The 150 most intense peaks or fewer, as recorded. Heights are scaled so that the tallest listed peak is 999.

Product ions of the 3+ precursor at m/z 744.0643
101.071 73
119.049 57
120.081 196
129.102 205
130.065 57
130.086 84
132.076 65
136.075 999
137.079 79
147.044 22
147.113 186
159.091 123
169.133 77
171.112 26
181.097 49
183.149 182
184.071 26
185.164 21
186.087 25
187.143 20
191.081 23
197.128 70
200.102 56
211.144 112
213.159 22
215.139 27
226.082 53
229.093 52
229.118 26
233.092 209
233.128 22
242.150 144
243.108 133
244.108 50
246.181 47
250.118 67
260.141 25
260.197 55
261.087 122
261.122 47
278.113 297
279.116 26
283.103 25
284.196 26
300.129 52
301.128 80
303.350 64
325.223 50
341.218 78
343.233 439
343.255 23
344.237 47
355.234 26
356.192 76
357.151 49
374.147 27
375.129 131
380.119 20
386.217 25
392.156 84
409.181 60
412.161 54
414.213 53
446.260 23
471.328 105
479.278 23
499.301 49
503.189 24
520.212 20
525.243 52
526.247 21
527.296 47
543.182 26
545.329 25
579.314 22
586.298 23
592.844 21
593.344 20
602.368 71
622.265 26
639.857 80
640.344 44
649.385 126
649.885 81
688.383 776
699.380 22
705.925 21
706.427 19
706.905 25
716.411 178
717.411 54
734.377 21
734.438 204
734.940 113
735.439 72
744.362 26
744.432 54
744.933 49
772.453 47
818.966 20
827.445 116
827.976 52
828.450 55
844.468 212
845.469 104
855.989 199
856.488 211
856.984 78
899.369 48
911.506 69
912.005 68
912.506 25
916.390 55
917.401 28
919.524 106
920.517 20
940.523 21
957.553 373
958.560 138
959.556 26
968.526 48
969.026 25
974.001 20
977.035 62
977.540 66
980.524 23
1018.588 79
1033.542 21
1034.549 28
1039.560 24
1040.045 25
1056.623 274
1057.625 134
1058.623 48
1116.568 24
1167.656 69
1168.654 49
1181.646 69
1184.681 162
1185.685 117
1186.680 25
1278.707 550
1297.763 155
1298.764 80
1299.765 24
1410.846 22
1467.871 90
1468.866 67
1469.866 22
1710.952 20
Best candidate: YNNQGWGLLQVLQNMKPVK [99%]
Modified residues: none; Calculated monoisotopic mass: 2229.1728 Da; Precursor mass error: -0.8 ppm; Order not shown by the fragments: Y1-N2, G5-W6
Ion assignments: 101.07: Imm-Q; 129.10: y1-H2O; 130.09: y1-NH3; 136.08: Imm-Y; 137.08: Imm-Y 13C; 147.11: y1; 159.09: Imm-W; 169.13: internal PV-CO; 171.11: internal GL; 185.16: internal VL-CO; 186.09: internal QG; 197.13: internal PV; 213.16: internal VL; 229.09: internal NN; 242.15: internal LQ; 243.11: internal NQ; 244.11: internal GW; 246.18: y2; 250.12: a2; 260.14: internal MK; 261.09: b2-NH3; 278.11: b2; 279.12: b2 13C; 284.20: internal GLL; 300.13: internal NQG; 301.13: internal GWG; 325.22: y3-H2O; 341.22: internal LQV; 343.23: y3; 344.24: y3 13C; 355.23: internal LLQ; 356.19: internal LQN; 357.15: internal NNQ; 374.15: b3-H2O; 375.13: b3-NH3; 392.16: b3; 414.21: internal GWGL; 471.33: y4; 479.28: y8(2+); 503.19: b4-NH3; 520.21: b4; 592.84: y10(2+); 593.34: y10(2+) 13C; 602.37: y5; 649.39: y11(2+); 649.89: y11(2+) 13C; 699.38: y6-NH3; 705.93: y12(2+); 706.43: y12(2+) 13C; 716.41: y6; 717.41: y6 13C; 734.44: y13(2+); 734.94: y13(2+) 13C; 735.44: y13(2+) 13C2; 818.97: y14-NH3(2+); 827.45: y7-NH3; 828.45: y7-NH3 13C; 844.47: y7; 845.47: y7 13C; 855.99: y15(2+); 856.49: y15(2+) 13C; 856.98: y15(2+) 13C2; 911.51: y16-NH3(2+); 912.01: y16-NH3(2+) 13C; 912.51: y16-NH3(2+) 13C2; 916.39: b8-NH3; 917.40: b8-NH3 13C; 940.52: y8-NH3; 957.55: y8; 958.56: y8 13C; 959.56: y8 13C2; 968.53: y17-NH3(2+); 969.03: y17-NH3(2+) 13C; 977.04: y17(2+); 977.54: y17(2+) 13C; 1033.54: b18-H2O(2+); 1056.62: y9; 1057.63: y9 13C; 1058.62: y9 13C2; 1167.66: y10-NH3; 1168.65: y10-NH3 13C; 1184.68: y10; 1185.69: y10 13C; 1186.68: y10 13C2; 1297.76: y11; 1298.76: y11 13C; 1299.77: y11 13C2; 1410.85: y12; 1467.87: y13; 1468.87: y13 13C; 1469.87: y13 13C2
Another precursor seems to contribute: LPPYVFNIVGELK [z=2] - 211.14: b2; 260.20: y2; 446.26: y4; 545.33: y5; 772.45: y7; 919.52: y8; 1018.59: y9; 1181.65: y10; 1278.71: y11

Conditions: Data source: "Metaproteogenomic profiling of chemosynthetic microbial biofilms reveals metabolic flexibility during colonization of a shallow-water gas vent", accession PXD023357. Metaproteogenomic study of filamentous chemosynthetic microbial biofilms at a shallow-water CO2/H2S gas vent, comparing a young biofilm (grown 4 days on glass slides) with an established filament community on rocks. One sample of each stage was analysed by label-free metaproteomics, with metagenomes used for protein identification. Recorded for this sample: organism: microbial mat metagenome (Epsilon- and Gammaproteobacteria); material: filamentous microbial biofilm; setting: shallow-water marine gas vent, about 3 m depth; extract: total protein, Laemmli buffer and urea, in-gel trypsin digest; method: label-free nanoLC-MS/MS, C18, Q Exactive HF, data-dependent acquisition. Protein digestion was performed with trypsin.